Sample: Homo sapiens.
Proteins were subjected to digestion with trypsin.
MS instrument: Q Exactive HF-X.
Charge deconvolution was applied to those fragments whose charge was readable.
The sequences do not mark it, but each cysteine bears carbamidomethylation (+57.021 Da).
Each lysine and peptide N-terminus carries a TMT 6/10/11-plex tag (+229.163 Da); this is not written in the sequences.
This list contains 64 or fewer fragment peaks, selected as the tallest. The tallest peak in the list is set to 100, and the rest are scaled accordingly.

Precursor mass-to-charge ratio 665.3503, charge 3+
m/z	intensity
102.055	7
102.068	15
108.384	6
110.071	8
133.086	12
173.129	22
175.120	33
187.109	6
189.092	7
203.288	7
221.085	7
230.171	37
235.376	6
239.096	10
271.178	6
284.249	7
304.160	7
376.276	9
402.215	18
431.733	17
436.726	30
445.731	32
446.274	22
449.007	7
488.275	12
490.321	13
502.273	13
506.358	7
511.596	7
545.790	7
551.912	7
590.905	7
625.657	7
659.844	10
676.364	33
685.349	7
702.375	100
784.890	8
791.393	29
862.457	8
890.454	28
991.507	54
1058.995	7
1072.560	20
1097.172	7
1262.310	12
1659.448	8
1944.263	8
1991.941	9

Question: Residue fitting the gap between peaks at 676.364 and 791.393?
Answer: The residue mass of aspartate (D) is 115.027, which matches the gap of 115.029.

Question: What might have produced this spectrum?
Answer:
1. RGSGDTSISIDTEASIR (very high)

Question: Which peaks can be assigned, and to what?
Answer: 102.06 [E immonium]; 175.12 [y1]; 230.17 [cleaved tag]; 271.18 [y2-NH3]; 402.22 [b6^2]; 436.73 [b7-H2O^2]; 445.73 [b7^2]; 446.27 [y4]; 502.27 [b8^2]; 545.79 [b9^2]; 659.84 [b11^2]; 676.36 [y6]; 685.35 [b5-NH3]; 702.38 [b5]; 791.39 [y7]; 862.46 [a7]; 890.45 [b7]; 991.51 [y9]; 1072.56 [b9-H2O]

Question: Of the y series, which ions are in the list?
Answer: y1, y4, y6, y7 and y9.

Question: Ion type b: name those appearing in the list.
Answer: b5, b6, b7, b8, b9 and b11.

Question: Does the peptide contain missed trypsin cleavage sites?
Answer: 1 missed: after R1.

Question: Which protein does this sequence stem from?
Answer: Leucine-rich repeat flightless-interacting protein 1 (LRRFIP1, Q32MZ4), residues 118 to 134.